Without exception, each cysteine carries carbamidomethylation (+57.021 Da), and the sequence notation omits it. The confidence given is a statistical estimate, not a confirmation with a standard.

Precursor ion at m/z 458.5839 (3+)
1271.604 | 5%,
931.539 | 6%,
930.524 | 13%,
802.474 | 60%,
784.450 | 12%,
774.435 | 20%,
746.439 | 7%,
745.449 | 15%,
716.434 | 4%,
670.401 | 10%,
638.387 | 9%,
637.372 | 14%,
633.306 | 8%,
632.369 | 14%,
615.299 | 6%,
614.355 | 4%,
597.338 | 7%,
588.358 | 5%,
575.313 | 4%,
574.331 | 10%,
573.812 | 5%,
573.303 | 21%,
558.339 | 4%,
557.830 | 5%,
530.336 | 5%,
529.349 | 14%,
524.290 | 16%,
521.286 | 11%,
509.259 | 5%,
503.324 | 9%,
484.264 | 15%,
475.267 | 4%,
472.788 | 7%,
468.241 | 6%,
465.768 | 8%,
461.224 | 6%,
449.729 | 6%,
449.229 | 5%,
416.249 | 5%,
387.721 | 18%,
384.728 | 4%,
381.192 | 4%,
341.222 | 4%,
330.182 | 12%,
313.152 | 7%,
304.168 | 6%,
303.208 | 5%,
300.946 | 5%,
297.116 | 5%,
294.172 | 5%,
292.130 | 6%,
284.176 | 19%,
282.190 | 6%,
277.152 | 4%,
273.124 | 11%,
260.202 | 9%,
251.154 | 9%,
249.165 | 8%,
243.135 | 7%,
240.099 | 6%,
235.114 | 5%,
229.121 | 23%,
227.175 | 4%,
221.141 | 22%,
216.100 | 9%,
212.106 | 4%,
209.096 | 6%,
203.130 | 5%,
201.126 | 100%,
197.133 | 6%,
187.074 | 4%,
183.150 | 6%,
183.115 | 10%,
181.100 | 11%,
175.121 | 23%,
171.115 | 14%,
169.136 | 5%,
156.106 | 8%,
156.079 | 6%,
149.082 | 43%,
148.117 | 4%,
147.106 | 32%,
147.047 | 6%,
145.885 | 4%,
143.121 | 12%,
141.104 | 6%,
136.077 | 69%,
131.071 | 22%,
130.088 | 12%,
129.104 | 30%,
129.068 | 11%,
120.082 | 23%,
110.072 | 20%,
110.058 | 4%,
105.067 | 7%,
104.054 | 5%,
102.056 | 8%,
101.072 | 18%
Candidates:
1. DISQGVHISVYR [99%]
Mods: none
Molecular formula: C60H96N18O19
Theoretical neutral mass: 1372.7099 Da
Error: +14.5 ppm
Cleavages seen: 6 of 11
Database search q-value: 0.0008
Source protein: U4/U6 small nuclear ribonucleoprotein Prp3 (PRPF3, O43395)
Position in protein: 536-547
Organism: Homo sapiens
Order taken from the database: D1-I2, S3-Q4, G5-V6, S9-Y11
Ions assigned: y1 at 175.121; y4 at 524.290; y5 at 637.372; y6 at 774.435; y6^2+ at 387.721; y8 at 930.524; y8^2+ at 465.768; b2 at 229.121; y9-NH3^2+ at 521.286; a2 at 201.126; internal-SQG at 273.124; imm. Q at 101.072; imm. H at 110.072; imm. Y at 136.077

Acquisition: Sample organism: Homo sapiens. Recorded for this sample: strain: HK-2; material: cells; treatment: sodium oxalate. Protein digestion was performed with trypsin. Run on Q Exactive, fragmented with HCD.